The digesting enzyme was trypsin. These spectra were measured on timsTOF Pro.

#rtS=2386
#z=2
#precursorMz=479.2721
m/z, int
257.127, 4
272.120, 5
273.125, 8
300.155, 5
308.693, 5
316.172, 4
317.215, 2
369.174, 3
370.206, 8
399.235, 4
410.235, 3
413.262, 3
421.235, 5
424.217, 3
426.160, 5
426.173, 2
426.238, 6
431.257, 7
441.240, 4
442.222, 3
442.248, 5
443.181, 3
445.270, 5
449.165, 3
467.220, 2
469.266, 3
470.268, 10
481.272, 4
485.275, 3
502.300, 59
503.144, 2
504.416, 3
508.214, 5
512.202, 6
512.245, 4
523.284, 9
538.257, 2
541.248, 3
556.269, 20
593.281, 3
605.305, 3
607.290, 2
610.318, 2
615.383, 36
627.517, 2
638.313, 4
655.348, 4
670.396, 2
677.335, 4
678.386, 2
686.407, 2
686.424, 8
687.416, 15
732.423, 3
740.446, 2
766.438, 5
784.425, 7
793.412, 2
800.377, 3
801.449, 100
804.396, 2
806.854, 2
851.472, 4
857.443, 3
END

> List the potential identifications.
GVDALANAVK (confidence 99%)

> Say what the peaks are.
* 257.127 = internal ANA
* 272.120 = b3+
* 300.155 = internal DAL
* 317.215 = y3+
* 370.206 = internal ALAN
* 431.257 = y4+
* 442.248 = y9-NH3++
* 470.268 = precursor-H2O++
* 485.275 = y5-NH3+
* 502.300 = y5+
* 615.383 = y6+
* 686.424 = y7+
* 784.425 = y8-NH3+
* 793.412 = b9-H2O+
* 801.449 = y8+

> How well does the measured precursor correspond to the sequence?
Computed m/z 479.2718, giving +0.6 ppm error.

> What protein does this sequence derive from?
Chaperonin GroEL (groEL, A5FIV1), residues 18 to 27.